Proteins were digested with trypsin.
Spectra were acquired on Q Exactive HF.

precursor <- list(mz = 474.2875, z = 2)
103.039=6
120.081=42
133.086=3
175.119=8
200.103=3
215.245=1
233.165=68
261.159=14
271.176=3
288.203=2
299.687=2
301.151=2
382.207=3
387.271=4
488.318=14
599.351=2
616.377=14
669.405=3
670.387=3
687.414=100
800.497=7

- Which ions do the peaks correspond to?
  - y6, 687.414
- a2, 233.165
- imm F, 120.081
- y4, 488.318
- b2, 261.159
- y5, 616.377
- y1, 175.119
- y7, 800.497
- y3, 387.271
- y6-H2O, 669.405
- y6-NH3, 670.387
- y2-NH3, 271.176
- internal AQ, 200.103
- y5-NH3, 599.351
- y2, 288.203
- internal AQT, 301.151
- y5-H2O++, 299.687

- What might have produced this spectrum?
  FIAQTVIR 0.99

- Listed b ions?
  b2.

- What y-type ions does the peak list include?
  y1, y2, y3, y4, y5, y6 and y7.

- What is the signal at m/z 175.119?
  The signal at m/z 175.119 corresponds to y1, namely the last residue (R), charge 1+.